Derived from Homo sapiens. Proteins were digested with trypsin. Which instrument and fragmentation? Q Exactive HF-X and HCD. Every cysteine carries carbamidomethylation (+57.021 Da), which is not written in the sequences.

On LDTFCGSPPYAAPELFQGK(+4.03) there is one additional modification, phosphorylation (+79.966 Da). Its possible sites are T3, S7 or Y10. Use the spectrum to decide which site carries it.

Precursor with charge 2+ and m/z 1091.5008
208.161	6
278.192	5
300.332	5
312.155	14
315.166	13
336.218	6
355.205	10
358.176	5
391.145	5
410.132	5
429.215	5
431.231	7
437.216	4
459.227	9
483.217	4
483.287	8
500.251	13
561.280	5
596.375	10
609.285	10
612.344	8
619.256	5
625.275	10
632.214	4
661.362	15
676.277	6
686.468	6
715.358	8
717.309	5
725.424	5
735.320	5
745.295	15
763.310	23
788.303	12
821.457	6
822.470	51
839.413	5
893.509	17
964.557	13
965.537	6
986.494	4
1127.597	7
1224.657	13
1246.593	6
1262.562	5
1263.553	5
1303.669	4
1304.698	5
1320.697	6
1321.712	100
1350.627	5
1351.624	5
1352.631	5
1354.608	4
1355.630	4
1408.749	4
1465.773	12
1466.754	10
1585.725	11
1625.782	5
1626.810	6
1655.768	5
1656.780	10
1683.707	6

T3 fits b3 at 410.132, y14 at 1465.773 and y15 at 1625.782; the alternative, S7, fails to. y12++ at 661.362, y11 at 1224.657 and y12 at 1321.712 will fit T3 but will not fit Y10. Site: T3. Peptide: LDT(+79.97)FCGSPPYAAPELFQGK(+4.03).

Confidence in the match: confident
Explained peaks: 1321.712 is y12 | 822.470 is y7 | 763.310 is b7-H3PO4 | 893.509 is y8 | 661.362 is y12++ | 312.155 is b3-H3PO4 | 964.557 is y9 | 500.251 is int(PPYAA) | 1224.657 is y11 | 1465.773 is y14 | 596.375 is y5 | 459.227 is b4-H3PO4 | 483.287 is y4 | 1127.597 is y10 | 676.277 is b6-H3PO4 | 208.161 is y2 | 336.218 is y3 | 619.256 is b5-H3PO4 | 725.424 is y6 | 1625.782 is y15 | 410.132 is b3 | 358.176 is int(PPY) | 1262.562 is b12-H3PO4 | 1304.698 is y12-NH3 | 429.215 is int(PPYA) | 1408.749 is y13